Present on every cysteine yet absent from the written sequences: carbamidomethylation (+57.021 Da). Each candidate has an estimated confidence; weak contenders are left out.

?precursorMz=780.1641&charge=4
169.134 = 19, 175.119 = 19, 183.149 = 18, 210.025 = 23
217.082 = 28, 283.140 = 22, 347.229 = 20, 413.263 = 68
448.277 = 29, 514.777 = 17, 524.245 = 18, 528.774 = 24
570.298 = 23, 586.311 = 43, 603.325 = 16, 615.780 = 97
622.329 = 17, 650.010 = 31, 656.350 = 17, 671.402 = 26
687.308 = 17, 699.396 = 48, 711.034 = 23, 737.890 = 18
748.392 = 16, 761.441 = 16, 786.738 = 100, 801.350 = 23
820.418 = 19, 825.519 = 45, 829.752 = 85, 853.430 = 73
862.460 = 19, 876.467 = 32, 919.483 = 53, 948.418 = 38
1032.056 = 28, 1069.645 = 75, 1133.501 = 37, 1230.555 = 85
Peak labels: [(347.229, "y3 +SIK"), (448.277, "y4 +T"), (761.441, "y7 +EAI"), (876.467, "y8 +D"), (586.311, "b6"), (699.396, "b7 +L"), (862.460, "b8 +Y"), (919.483, "b9 +G"), (528.774, "b10(2+) +H"), (737.890, "b13(2+) +YVR"), (570.298, "b15(3+) +PH"), (603.325, "b16(3+) +V"), (622.329, "b17(3+) +G"), (671.402, "a7")]
Best candidate: RMAGLGLYGHYVRPHVGTYLDEAITSIK - 90%
PTMs: none
Error: +1.4 ppm
Share of listed intensity explained: 27%
Cleavage: one end was not made by the enzyme
Stretches of unproven order: R1-G6, Y11-R13, P14-H15, T18-L20, E22-I24, S26-K28

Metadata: The biological material was derived from Salmo salar. Conditions of this sample: material: blood plasma. The proteins underwent trypsin digestion. What were the spectra measured on? Q Exactive.